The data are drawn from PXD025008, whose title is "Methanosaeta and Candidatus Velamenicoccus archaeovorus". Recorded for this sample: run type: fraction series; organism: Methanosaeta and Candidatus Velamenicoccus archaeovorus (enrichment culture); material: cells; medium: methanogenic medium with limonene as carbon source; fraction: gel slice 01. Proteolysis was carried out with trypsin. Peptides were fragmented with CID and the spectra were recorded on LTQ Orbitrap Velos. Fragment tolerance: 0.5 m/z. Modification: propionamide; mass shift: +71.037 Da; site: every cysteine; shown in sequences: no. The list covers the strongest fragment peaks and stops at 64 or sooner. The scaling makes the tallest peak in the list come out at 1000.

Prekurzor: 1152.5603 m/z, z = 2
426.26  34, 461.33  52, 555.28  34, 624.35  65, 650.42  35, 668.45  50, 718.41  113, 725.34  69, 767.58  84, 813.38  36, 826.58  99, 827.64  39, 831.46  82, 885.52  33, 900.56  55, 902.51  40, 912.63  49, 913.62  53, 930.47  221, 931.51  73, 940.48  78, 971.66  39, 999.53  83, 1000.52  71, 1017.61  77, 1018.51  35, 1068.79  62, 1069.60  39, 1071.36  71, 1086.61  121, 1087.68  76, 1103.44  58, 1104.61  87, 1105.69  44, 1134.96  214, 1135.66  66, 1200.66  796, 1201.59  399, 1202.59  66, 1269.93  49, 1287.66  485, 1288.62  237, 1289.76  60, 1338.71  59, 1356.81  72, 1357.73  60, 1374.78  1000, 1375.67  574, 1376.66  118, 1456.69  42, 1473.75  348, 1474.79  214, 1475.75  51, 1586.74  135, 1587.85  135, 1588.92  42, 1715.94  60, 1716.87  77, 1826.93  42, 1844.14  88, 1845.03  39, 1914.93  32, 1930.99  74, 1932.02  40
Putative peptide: YPLSQELVSSPYNTTYATNR (0.99)
Modifications: none | Theoretical neutral mass: 2303.1070 Da | Error: -0.4 ppm | Share of listed intensity explained: 75% | Bond coverage: 14 of 19 | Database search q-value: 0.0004 | Measured neutral mass: 2303.106 Da | Stretches of unproven order: Y1-L3, Y16-A17, T18-R20
Explained peaks: 624.35 is y5 | 725.34 is y6 | 826.58 is y7 | 940.48 is y8 | 1103.44 is y9 | 1200.66 is y10 | 1287.66 is y11 | 1374.78 is y12 | 1473.75 is y13 | 1586.74 is y14 | 1715.94 is y15 | 1844.14 is y16 | 1930.99 is y17 | 718.41 is b6 | 831.46 is b7 | 930.47 is b8 | 1017.61 is b9 | 1104.61 is b10 | 1914.93 is b17 | 1356.81 is y12-H2O | 1456.69 is y13-NH3 | 813.38 is b7-H2O | 912.63 is b8-H2O | 913.62 is b8-NH3 | 999.53 is b9-H2O | 1086.61 is b10-H2O | 902.51 is a8 | 827.64 is y7 isotope | 931.51 is b8 isotope | 1018.51 is b9 isotope | 1105.69 is b10 isotope | 1288.62 is y11 isotope | 1375.67 is y12 isotope | 1474.79 is y13 isotope | 1587.85 is y14 isotope | 1716.87 is y15 isotope | 1845.03 is y16 isotope | 1932.02 is y17 isotope